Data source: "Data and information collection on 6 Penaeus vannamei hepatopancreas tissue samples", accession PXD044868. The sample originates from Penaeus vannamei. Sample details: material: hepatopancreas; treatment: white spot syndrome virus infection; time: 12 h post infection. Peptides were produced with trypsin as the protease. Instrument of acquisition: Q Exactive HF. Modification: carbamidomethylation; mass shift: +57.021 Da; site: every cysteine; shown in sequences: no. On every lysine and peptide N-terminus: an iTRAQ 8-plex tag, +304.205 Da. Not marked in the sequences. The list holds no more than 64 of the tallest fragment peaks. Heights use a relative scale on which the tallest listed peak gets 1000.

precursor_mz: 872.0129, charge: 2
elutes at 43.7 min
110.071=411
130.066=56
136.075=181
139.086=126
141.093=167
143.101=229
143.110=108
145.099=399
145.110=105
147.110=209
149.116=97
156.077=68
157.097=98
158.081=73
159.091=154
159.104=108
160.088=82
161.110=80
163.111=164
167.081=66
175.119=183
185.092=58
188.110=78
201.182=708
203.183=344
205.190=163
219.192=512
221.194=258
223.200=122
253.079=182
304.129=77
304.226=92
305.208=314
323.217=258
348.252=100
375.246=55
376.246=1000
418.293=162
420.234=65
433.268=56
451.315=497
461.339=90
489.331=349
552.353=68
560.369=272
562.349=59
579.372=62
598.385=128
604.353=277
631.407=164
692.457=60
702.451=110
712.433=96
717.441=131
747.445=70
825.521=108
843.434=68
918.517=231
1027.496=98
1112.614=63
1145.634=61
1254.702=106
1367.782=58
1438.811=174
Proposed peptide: AIAAATDINFK
Confidence: 99%
Mods: only the fixed ones; Precursor error: -4.3 ppm; Backbone bonds with an ion: 9 of 10; Source protein: 60S acidic ribosomal protein P0 (C7M84_022653, A0A3R7T0I1); Position in protein: 250-260; Observed mass: 1742.011 Da; Specificity: one end was not made by the enzyme; Residues the ladder does not order: T6-D7
Peak annotations:
451.315,y1
598.385,y2
712.433,y3
825.521,y4
1112.614,y7
1254.702,y9
1367.782,y10
376.246,b1
489.331,b2
560.369,b3
631.407,b4
702.451,b5
918.517,b7
1145.634,b9
348.252,a1
461.339,a2